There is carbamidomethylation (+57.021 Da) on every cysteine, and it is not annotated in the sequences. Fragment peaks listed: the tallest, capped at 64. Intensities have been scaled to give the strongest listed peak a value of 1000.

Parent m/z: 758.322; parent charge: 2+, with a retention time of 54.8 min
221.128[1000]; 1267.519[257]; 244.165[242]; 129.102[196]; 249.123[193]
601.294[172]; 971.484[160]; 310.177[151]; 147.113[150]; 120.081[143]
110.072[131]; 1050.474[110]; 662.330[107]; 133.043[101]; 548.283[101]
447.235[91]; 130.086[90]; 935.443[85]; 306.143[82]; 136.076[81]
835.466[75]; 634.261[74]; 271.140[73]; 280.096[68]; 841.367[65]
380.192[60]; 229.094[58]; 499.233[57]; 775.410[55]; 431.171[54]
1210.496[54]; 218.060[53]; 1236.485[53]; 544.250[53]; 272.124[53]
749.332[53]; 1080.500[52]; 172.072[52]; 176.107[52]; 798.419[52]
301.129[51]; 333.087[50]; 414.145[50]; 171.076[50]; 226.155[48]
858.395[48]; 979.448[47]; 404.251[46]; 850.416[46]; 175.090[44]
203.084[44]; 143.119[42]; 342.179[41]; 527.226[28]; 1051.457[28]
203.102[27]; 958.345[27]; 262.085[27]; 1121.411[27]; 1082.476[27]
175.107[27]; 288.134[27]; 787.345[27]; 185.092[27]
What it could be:
* TFGCDCLNTHYK (confidence 0.99)
Modifications: only the fixed ones
Formula: C64H94N18O21S2
Monoisotopic mass: 1514.6282 Da
Bonds covered: 10 of 11
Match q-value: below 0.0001
Protein: Neurexin-4 (NEMVEDRAFT_v1g240263, A7RRW5)
Order not fixed by the main ion series: T1-F2
Identified fragments:
110.072: imm. H
120.081: imm. F
129.102: y1-H2O
130.086: y1-NH3
133.043: imm. C(cam)
136.076: imm. Y
147.113: y1
218.060: int GC
221.128: a2
249.123: b2
288.134: b3-H2O
301.129: int HY
306.143: b3
310.177: y2
333.087: int GCD
447.235: y3
548.283: y4
634.261: y10 2+
662.330: y5
775.410: y6
935.443: y7
1050.474: y8
1210.496: y9
1267.519: y10
Further peaks fit a co-eluting peptide: MANNIIQEPNNEK [z=2] - b2 203.084, b4 431.171, y5 601.294, y7 858.395, y8 971.484

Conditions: Sample origin: Nematostella vectensis. Enzyme used for proteolysis: trypsin. Instrument: Q Exactive; fragmentation: HCD.